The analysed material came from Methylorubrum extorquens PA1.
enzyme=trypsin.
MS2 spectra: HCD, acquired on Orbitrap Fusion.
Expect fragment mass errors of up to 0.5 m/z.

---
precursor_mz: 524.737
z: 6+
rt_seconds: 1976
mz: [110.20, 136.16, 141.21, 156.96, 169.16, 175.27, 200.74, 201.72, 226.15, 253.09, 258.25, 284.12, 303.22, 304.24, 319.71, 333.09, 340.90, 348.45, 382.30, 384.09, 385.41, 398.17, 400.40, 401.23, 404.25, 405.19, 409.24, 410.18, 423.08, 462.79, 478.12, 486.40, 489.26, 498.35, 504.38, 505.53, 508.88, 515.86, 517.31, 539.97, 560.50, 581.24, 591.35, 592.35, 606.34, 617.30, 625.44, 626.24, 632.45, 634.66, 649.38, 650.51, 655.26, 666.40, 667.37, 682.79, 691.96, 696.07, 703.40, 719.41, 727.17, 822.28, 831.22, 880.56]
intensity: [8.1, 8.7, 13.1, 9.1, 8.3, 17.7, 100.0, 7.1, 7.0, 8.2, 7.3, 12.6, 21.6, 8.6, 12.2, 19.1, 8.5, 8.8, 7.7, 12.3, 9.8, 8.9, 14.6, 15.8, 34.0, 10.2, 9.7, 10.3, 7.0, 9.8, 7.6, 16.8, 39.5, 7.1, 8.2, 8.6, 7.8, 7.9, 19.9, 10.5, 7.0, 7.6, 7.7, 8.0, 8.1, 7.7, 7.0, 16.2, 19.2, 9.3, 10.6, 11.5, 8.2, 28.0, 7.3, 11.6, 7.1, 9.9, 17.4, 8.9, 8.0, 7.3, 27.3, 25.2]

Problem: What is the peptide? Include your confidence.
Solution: MDHLAKDIC[Carbamidomethyl]PSAMGYHNQGHDSYDPKR
Estimated probability: 99%
Close rivals: none close

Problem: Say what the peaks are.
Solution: 175.27: y_1; 303.22: y_2; 400.40: y_3; 200.74: y_3^2; 258.25: y_4^2; 880.56: y_7; 591.35: b_10^2; 382.30: y_3-H2O; 498.35: y_4-NH3; 110.20: imm. H; 136.16: imm. Y